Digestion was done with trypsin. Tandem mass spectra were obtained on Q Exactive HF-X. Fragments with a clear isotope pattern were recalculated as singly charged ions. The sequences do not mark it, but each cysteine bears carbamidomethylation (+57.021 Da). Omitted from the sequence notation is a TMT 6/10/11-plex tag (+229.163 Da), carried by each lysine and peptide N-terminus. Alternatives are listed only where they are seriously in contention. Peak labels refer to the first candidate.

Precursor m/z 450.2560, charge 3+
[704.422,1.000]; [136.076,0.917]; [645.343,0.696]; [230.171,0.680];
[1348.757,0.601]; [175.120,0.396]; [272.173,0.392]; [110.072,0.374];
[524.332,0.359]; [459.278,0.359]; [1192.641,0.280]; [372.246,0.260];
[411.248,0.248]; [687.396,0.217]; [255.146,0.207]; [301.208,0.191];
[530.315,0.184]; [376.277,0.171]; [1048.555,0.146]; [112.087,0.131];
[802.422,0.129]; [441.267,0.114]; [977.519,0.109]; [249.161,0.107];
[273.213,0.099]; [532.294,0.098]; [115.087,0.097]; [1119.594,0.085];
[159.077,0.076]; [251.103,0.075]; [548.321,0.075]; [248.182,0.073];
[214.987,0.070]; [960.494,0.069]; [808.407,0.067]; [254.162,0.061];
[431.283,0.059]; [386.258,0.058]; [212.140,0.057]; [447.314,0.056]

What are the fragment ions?
y1 at 175.120, y2 at 272.173, y5 at 704.422, y8 at 977.519, y9 at 1048.555, b1 at 301.208, b2 at 372.246, b3 at 459.278, b4 at 530.315, b5 at 645.343, b6 at 808.407, y2-H2O at 254.162, y2-NH3 at 255.146, y3-NH3 at 411.248, y4-NH3 at 524.332, y5-NH3 at 687.396, y6-NH3 at 802.422, y8-NH3 at 960.494, b3-H2O at 441.267, a1 at 273.213, a3 at 431.283, precursor at 1348.757, internal AS at 159.077, imm(R-NH3) at 112.087, imm(Y) at 136.076, cleaved tag at 230.171

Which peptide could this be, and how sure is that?
AASADYLRPR [near certain]

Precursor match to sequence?
That is an error of 0.0 ppm, since the calculated m/z is 450.2560.

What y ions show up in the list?
y1, y2, y5, y8 and y9.

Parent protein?
Eukaryotic translation initiation factor 4E transporter (EIF4ENIF1, Q9NRA8), residues 575 to 584.